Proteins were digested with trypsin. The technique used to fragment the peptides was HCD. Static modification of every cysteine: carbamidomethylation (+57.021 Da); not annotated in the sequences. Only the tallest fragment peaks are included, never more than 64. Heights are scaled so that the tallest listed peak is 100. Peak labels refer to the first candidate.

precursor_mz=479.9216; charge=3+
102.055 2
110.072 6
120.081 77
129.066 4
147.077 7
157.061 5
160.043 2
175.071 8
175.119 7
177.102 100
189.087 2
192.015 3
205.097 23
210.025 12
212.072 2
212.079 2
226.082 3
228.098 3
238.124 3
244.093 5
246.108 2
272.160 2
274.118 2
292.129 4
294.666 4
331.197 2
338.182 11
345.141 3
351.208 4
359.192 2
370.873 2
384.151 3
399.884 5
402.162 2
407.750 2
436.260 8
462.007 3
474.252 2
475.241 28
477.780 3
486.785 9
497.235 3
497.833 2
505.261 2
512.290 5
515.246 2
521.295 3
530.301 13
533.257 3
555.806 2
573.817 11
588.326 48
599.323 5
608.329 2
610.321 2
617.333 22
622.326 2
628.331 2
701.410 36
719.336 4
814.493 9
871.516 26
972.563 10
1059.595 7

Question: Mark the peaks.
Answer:
175.119,y1 +R
338.182,y2 +Y
475.241,y3 +H
238.124,y3^2
588.326,y4 +I
294.666,y4^2
701.410,y5 +I
351.208,y5^2
814.493,y6 +L
407.750,y6^2
871.516,y7 +G
436.260,y7^2
972.563,y8 +T
486.785,y8^2
1059.595,y9 +S
530.301,y9^2
573.817,y10^2 +S
617.333,y11^2 +S
205.097,b2 +GF
292.129,b3 +S
477.780,y8-H2O^2
521.295,y9-H2O^2
608.329,y11-H2O^2
274.118,b3-H2O
719.336,b8-H2O
177.102,a2
147.077,int(SS-CO)
157.061,int(SS-H2O)
175.071,int(SS)
189.087,int(ST)
228.098,int(STG-H2O)
246.108,int(STG)
272.160,int(TGL)
359.192,int(STGL)
110.072,imm H
120.081,imm F

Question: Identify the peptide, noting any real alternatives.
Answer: GFSSSTGLIIHYR, confident

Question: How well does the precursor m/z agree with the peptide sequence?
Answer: The computed m/z is 479.9210; the error is therefore +1.2 ppm.

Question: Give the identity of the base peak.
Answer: At m/z 177.102: a2, corresponding to the first 2 residues (GF), charge 1+, minus CO.

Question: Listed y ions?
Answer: y1, y2, y3, y4, y5, y6, y7, y8, y9, y10 and y11.

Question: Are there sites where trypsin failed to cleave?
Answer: Zero missed sites.